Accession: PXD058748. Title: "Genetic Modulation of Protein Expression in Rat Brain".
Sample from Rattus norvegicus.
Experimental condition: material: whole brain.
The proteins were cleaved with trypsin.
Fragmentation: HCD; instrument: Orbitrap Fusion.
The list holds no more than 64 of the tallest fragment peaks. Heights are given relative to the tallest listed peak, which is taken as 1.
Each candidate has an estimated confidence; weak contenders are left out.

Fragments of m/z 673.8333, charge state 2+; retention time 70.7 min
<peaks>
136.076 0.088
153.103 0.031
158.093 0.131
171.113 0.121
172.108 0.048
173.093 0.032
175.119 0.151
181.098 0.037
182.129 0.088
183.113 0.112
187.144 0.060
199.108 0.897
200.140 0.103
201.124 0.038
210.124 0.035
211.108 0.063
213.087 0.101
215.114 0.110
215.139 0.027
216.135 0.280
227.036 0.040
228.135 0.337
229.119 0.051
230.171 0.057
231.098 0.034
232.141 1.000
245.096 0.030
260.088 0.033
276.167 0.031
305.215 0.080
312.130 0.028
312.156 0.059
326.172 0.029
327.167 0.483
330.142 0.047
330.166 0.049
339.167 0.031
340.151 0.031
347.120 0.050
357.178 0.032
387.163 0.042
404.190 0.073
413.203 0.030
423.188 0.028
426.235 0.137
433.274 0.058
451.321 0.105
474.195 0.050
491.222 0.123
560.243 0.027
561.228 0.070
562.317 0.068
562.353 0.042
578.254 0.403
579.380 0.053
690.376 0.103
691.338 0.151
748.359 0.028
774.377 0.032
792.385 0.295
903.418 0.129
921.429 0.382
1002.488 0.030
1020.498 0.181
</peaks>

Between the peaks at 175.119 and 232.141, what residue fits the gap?
Gap: 57.022 | Match: glycine (G) | Residue mass: 57.021

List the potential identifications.
(ac)-GVQVETISSGDGR, probability 99%

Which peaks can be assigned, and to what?
y1 +R (175.119), y2 +G (232.141), y4 +GD (404.190), y5 +S (491.222), y6 +S (578.254), y7 +I (691.338), y8 +T (792.385), y9 +E (921.429), y10 +V (1020.498), b2 +(ac)-GV (199.108), b3 +Q (327.167), b4 +V (426.235), y1-17 (158.093), y2-17 (215.114), y3-17 (330.142), y4-17 (387.163), y5-17 (474.195), y6-18 (560.243), y6-17 (561.228), y8-18 (774.377), y9-18 (903.418), y10-18 (1002.488), b2-18 (181.098), a2 (171.113), int. IS-18 (183.113), int. TI-28 (187.144), int. VQ-28 (200.140), int. IS (201.124), int. VE-18 (211.108), int. ET-18 (213.087), int. TI (215.139), int. VQ (228.135), int. VE (229.119), int. ET (231.098), int. SGD (260.088), int. VET-18 (312.156), int. VET (330.166), int. QVE-18 (339.167), int. SSGD (347.120), int. QVE (357.178)

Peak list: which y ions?
y1, y2, y4, y5, y6, y7, y8, y9 and y10.

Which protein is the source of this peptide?
Peptidyl-prolyl cis-trans isomerase FKBP1A (Fkbp1a, Q62658), residues 2 to 14.